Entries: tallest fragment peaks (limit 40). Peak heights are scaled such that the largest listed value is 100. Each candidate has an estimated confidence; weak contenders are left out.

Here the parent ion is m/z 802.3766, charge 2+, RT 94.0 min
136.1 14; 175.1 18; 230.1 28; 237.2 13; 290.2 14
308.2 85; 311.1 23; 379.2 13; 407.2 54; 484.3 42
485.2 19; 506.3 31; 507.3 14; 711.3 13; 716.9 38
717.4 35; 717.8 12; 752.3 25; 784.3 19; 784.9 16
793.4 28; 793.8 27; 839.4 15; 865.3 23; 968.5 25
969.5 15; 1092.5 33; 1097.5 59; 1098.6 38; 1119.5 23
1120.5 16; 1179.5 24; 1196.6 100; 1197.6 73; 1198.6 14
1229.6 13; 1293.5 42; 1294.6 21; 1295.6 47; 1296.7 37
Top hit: YM(ox)NSGGLLTM(ox)SLER
Estimated confidence: 90%
Not ruled out: -
Modified residues: oxidation on M2 and oxidation on M10 | Formula: C66H110N18O24S2 | Monoisotopic mass: 1602.7382 Da | Explained intensity: 20% | Backbone bonds with an ion: 6 of 13 | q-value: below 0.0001 | Protein match: Serine/threonine-protein kinase 31 (Stk31, Q99MW1) | Location: 716-729 | Organism: Mus musculus | Precursor neutral mass: 1602.739 Da
Peak annotations: 175.1 (y1); 752.3 (y6); 865.3 (y7); 1092.5 (y10); 1179.5 (y11); 1293.5 (y12); 311.1 (b2); 793.4 (precursor-H2O++); 1294.6 (y12 isotope)

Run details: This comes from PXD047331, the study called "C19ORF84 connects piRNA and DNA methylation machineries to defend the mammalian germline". The origin of the sample is Mus musculus. For digestion, trypsin was used. Acquisition details: instrument Orbitrap Fusion Lumos, fragmentation HCD. Fragments were measured at unit resolution, so match them within 0.5 m/z.